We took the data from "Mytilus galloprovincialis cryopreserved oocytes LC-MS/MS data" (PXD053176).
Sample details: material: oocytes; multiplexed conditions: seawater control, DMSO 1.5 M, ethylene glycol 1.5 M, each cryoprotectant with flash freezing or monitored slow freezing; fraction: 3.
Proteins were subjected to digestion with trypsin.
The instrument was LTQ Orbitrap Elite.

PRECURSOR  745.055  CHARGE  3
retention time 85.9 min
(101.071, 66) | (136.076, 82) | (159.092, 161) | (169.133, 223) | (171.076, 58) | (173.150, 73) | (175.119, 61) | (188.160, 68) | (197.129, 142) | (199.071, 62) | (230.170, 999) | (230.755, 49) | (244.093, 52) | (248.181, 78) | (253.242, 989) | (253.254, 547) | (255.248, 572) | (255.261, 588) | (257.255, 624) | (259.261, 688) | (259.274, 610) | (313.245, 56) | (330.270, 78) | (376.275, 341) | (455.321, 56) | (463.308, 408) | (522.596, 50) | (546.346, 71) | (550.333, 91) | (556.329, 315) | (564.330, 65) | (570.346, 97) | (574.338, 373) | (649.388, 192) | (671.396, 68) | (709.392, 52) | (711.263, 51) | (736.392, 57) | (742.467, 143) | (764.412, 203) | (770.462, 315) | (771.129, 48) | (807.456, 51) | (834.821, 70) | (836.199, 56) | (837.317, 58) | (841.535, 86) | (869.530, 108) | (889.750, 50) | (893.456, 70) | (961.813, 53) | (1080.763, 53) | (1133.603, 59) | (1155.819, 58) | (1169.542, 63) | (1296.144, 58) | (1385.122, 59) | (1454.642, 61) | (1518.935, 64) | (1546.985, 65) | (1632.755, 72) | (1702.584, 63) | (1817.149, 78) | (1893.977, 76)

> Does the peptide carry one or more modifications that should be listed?
Yes, it carries a TMT 6/10/11-plex tag on K3 and a TMT 6/10/11-plex tag on K15.

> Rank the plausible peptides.
#1 ESK[TMT6plex]PVVQDNNEDWSK[TMT6plex]	high

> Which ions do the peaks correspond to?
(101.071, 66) [immonium Q] | (136.076, 82) [unassigned] | (159.092, 161) [immonium W] | (169.133, 223) [unassigned] | (171.076, 58) [unassigned] | (173.150, 73) [unassigned] | (175.119, 61) [unassigned] | (188.160, 68) [unassigned] | (197.129, 142) [unassigned] | (199.071, 62) [b2-H2O] | (230.170, 999) [cleaved tag] | (230.755, 49) [unassigned] | (244.093, 52) [unassigned] | (248.181, 78) [unassigned] | (253.242, 989) [unassigned] | (253.254, 547) [unassigned] | (255.248, 572) [unassigned] | (255.261, 588) [unassigned] | (257.255, 624) [unassigned] | (259.261, 688) [unassigned] | (259.274, 610) [unassigned] | (313.245, 56) [unassigned] | (330.270, 78) [unassigned] | (376.275, 341) [y1] | (455.321, 56) [unassigned] | (463.308, 408) [y2] | (522.596, 50) [unassigned] | (546.346, 71) [a3] | (550.333, 91) [unassigned] | (556.329, 315) [b3-H2O] | (564.330, 65) [unassigned] | (570.346, 97) [unassigned] | (574.338, 373) [b3] | (649.388, 192) [y3] | (671.396, 68) [b4] | (709.392, 52) [unassigned] | (711.263, 51) [unassigned] | (736.392, 57) [unassigned] | (742.467, 143) [a5] | (764.412, 203) [y4] | (770.462, 315) [b5] | (771.129, 48) [unassigned] | (807.456, 51) [unassigned] | (834.821, 70) [unassigned] | (836.199, 56) [unassigned] | (837.317, 58) [unassigned] | (841.535, 86) [a6] | (869.530, 108) [b6] | (889.750, 50) [unassigned] | (893.456, 70) [y5] | (961.813, 53) [unassigned] | (1080.763, 53) [unassigned] | (1133.603, 59) [unassigned] | (1155.819, 58) [unassigned] | (1169.542, 63) [unassigned] | (1296.144, 58) [unassigned] | (1385.122, 59) [unassigned] | (1454.642, 61) [unassigned] | (1518.935, 64) [unassigned] | (1546.985, 65) [unassigned] | (1632.755, 72) [unassigned] | (1702.584, 63) [unassigned] | (1817.149, 78) [unassigned] | (1893.977, 76) [unassigned]

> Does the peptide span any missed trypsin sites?
None.

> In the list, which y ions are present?
y1, y2, y3, y4 and y5.

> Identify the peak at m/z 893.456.
At m/z 893.456: y5, corresponding to the last 5 residues (EDWSK), charge 1+.

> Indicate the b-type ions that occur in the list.
b3, b4, b5 and b6.